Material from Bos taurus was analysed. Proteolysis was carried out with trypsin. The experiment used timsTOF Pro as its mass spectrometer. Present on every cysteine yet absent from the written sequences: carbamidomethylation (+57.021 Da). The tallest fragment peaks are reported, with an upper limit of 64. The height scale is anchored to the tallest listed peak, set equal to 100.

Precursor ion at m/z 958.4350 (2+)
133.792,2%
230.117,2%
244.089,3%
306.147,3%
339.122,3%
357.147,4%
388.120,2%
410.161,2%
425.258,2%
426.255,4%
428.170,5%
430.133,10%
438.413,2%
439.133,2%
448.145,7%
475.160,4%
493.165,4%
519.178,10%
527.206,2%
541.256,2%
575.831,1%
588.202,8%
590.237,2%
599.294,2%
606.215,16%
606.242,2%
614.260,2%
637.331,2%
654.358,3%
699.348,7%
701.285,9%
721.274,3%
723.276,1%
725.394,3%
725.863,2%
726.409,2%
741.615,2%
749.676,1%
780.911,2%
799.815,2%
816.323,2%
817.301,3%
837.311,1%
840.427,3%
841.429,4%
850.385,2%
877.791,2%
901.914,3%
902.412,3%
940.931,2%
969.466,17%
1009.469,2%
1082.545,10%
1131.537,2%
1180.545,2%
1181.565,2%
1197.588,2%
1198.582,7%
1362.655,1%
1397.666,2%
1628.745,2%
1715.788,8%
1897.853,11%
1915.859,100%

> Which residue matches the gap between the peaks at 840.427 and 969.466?
Measured gap 129.039 versus residue mass 129.043: a match to glutamate (E).

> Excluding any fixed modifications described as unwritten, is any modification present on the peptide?
Yes. What should be reported: acetylation on the N-terminus.

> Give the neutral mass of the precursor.
Applying (m/z − 1.00728) × 2 yields 1914.855 Da.

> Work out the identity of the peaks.
425.258 is y3, 430.133 is b4-H2O, 448.145 is b4, 519.178 is b5, 588.202 is b6-H2O, 599.294 is y10^2+, 606.215 is b6, 637.331 is y5-NH3, 654.358 is y5, 699.348 is y12^2+, 701.285 is b7-H2O, 725.394 is y6, 725.863 is y13-H2O^2+, 816.323 is b8-H2O, 840.427 is y7, 901.914 is y16^2+, 902.412 is y16^2+ isotope, 969.466 is y8, 1082.545 is y9, 1180.545 is y10-NH3, 1197.588 is y10, 1397.666 is y12, 1628.745 is y14, 1715.788 is y15, 1915.859 is prec

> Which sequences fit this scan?
[+42.0106]-ASSCASIDIEDATQHLR [99%]

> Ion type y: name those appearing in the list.
y3, y5, y6, y7, y8, y9, y10, y12, y14, y15 and y16.

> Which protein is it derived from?
Enhancer of mRNA-decapping protein 4 (EDC4, E1BJH1), residues 2 to 18.